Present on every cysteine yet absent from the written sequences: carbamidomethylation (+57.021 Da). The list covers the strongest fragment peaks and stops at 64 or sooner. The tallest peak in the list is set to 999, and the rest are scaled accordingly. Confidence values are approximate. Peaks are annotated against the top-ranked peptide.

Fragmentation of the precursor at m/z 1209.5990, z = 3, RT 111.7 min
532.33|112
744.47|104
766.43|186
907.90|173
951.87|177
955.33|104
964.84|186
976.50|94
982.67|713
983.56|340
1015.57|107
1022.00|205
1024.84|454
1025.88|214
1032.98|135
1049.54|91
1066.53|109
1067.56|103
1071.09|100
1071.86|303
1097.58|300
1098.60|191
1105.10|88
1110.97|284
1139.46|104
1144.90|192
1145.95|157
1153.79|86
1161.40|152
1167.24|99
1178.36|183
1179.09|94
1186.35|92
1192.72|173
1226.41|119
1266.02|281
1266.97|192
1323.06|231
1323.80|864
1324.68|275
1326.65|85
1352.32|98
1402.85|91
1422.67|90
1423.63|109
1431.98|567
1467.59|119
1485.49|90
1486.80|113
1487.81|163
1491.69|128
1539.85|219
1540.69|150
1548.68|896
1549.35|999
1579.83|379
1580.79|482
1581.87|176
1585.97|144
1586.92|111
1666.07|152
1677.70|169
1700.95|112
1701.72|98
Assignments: 1548.68: y26(2+), 982.67: y8, 1024.84: y17(2+), 1579.83: b14, 983.56: y8 13C, 1097.58: y9, 1266.02: b22(2+), 1022.00: b18(2+), 1144.90: b20(2+), 1098.60: y9 13C, 766.43: b7, 907.90: y15(2+) or b16(2+), 1585.97: y13, 1226.41: y10, 1486.80: y12, 532.33: b5, 1700.95: y14, 1586.92: y13 13C, 1139.46: b10, 1071.09: b19(2+), 976.50: b9, 1153.79: y29(3+)
Candidate sequences:
* APEAYPHPIYNNVLPHIDVFLEN[+0.9840]GYTKEEQK	probable, 85%
PTMs: deamidation on N23
Monoisotopic mass: 3625.7729 Da
Precursor error: +0.6 ppm
Cleavages seen: 13 of 30
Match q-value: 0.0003
Protein match: Aspartate-semialdehyde dehydrogenase (asd, A0A0H3KGC8)
Position in protein: 174-204
Taxon: Staphylococcus aureus

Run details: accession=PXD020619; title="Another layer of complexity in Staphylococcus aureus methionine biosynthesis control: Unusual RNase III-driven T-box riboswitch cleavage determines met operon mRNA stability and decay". The sample was prepared from Staphylococcus aureus subsp. aureus str. Newman. Sample conditions: strain: Newman; material: cells; medium: chemically defined medium without methionine; treatment: methionine addition after methionine deprivation; dose: 10 mM methionine; time: 240 min after methionine addition; method: Orbitrap Elite, label-free. Peptides were generated by digestion with trypsin. The experiment used CID for fragmentation. Expect fragment mass errors of up to 0.5 m/z.